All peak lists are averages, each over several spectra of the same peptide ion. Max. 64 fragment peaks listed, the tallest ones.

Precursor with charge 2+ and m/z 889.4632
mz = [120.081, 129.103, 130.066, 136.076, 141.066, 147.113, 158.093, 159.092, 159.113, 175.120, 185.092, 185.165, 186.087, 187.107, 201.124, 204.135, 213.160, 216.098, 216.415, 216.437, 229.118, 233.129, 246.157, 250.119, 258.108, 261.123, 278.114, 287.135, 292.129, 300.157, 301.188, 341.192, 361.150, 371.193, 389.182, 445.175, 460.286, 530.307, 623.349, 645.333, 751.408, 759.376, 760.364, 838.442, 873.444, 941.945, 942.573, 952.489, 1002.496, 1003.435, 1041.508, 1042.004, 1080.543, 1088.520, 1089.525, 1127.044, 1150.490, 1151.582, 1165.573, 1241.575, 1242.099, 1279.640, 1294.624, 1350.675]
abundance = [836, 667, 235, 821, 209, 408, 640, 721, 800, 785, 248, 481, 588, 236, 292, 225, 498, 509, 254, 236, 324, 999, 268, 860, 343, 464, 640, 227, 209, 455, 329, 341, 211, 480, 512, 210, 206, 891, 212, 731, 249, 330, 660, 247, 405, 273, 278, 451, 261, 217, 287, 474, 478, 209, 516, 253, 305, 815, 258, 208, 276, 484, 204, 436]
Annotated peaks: 136.076 (imm Y), 1151.582 (y10), 175.120 (y1), 158.093 (y1-NH3), 213.160 (b2), 1279.640 (y11), 185.165 (a2), 1080.543 (y9), 952.489 (y8), 1350.675 (y12), 246.157 (y2), 751.408 (y6), 838.442 (y7), 287.135 (internal SQA), 623.349 (y5), 460.286 (y4)
Suggested sequence: VLSQAQAQNSQYTLAR
Posterior probability: 0.99
Molecular formula: C75H124N24O26
Protein match: Flagellar hook-associated protein 3 (flgL, P29744)
Residues the ladder does not order: V1-L2, S3-Q4, T13-L14

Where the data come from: Sample organism: Escherichia coli. Precursors were fragmented using HCD.